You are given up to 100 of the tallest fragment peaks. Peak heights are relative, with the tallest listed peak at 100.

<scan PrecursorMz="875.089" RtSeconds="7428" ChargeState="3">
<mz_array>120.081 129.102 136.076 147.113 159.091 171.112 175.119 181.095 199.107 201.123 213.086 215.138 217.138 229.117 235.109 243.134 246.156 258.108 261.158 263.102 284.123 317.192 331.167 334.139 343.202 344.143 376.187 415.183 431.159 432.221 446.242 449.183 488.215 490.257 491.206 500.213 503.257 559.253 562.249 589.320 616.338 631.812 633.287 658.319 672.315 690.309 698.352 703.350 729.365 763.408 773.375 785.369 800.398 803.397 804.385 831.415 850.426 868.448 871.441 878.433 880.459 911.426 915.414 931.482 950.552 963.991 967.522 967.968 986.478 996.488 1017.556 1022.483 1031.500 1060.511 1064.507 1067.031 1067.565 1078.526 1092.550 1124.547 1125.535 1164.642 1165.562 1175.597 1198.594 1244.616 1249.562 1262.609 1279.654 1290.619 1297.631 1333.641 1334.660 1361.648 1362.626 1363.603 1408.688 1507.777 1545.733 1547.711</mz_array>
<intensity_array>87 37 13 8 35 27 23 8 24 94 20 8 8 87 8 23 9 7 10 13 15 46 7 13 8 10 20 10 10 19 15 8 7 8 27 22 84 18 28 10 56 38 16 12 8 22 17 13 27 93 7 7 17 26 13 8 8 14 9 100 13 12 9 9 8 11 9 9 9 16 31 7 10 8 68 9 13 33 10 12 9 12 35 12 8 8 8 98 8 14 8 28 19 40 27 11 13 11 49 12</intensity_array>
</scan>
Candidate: DLFDAAGLKM(+15.99)PDAPTWDFIADAAR - 0.99
Modifications: oxidation on M10 | Formula: C118H175N29O37S | Precursor neutral mass: 2622.245 Da
Ions assigned:
175.12 y1
246.16 y2
317.19 y3
432.22 y4
503.26 y5
616.34 y6
763.41 y7
878.43 y8
1064.51 y9
1165.56 y10
1262.61 y11
631.81 y11^2
1333.64 y12
1545.73 y14
773.38 y14^2
1031.50 y19^2
1067.03 y20^2
1124.55 y21^2
229.12 b2
376.19 b3
491.21 b4
562.25 b5
633.29 b6
690.31 b7
803.40 b8
931.48 b9
1078.53 b10
1175.60 b11
1290.62 b12
1361.65 b13
1244.62 y11-H2O
658.32 y12-H2O^2
1022.48 y19-H2O^2
785.37 b8-H2O
1060.51 b10-H2O
672.32 b13-H2O^2
201.12 a2
171.11 int GL
181.10 int PT-H2O
199.11 int PT
213.09 int PD
235.11 int FD-CO
258.11 int DAA
261.16 int LF
263.10 int FD
284.12 int PDA
334.14 int FDA
431.16 int M(+15.99)PDA
446.24 int GLKM(+15.99)
449.18 int WDF
488.22 int KM(+15.99)PD
500.21 int PTWD
120.08 imm(F)
159.09 imm(W)

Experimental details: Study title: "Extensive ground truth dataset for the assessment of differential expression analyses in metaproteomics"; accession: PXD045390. Digestion was done with trypsin. Instrument used: Orbitrap Exploris 480. Fragmentation used: HCD.